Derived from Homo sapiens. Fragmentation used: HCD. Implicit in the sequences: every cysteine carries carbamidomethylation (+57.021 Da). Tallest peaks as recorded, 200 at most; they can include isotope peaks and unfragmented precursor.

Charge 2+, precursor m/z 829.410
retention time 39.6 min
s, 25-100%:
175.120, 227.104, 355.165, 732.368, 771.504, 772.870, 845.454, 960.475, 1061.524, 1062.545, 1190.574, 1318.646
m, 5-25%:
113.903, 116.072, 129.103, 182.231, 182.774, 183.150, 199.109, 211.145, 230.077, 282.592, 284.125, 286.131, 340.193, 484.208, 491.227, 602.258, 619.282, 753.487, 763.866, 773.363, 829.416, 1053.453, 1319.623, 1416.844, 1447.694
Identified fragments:
m/z 175.120: y1
m/z 183.150: a2
m/z 199.109: int(PE-CO)
m/z 211.145: b2
m/z 227.104: int(PE)
m/z 284.125: int(PEG)
m/z 340.193: b3
m/z 355.165: int(PEGA)
m/z 484.208: int(PEGAE)
m/z 491.227: y4
m/z 602.258: y5-NH3
m/z 619.282: y5
m/z 732.368: y6
m/z 763.866: y14-H2O++
m/z 772.870: y14++
m/z 829.416: precursor++
m/z 845.454: y7
m/z 960.475: y8
m/z 1061.524: y9
m/z 1190.574: y10
m/z 1318.646: y12
m/z 1447.694: y13
ID: LPEGAETDLLQNSDR [0.99]
PTMs: none
Molecular formula: C68H112N20O28
Share of listed intensity explained: 75%
Protein: Glomulin (GLMN, Q92990)
Neutral mass: 1656.805 Da